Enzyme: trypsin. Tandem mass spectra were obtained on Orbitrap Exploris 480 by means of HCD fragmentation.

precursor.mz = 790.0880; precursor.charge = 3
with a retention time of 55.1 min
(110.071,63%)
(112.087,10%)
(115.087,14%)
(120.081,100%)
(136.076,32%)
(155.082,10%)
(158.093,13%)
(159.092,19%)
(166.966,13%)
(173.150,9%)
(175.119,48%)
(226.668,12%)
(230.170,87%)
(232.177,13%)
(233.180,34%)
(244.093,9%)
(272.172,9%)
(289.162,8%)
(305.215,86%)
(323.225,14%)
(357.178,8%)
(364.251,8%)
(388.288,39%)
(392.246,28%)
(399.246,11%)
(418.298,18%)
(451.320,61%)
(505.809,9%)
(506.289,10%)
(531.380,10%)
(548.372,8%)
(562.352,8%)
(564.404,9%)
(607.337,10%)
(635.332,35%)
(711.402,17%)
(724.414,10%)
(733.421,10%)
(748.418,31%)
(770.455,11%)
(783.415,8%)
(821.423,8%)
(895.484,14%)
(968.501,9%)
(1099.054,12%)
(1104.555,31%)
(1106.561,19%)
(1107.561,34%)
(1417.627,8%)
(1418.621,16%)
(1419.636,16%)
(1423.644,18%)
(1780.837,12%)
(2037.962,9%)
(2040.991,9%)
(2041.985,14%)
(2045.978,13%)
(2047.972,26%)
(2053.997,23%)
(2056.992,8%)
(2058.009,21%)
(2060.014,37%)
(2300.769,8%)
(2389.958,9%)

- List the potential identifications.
  (tmtpro)-SNELFTTFRQEMEK(tmtpro) [confident, 99%]

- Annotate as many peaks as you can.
  112.087 immonium R-NH3
120.081 immonium F
305.215 tag ion
357.178 int(NEL)
364.251 a1
392.246 b1
451.320 y1
506.289 b2
562.352 y2-H2O
607.337 a3
635.332 b3
711.402 y3
748.418 b4
895.484 b5
968.501 y5

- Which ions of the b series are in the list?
  b1, b2, b3, b4 and b5.

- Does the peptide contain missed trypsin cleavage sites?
  The sequence shows 1: after R9.

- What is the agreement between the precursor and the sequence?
  The mass error is +1.3 ppm, as the calculated m/z is 790.0869.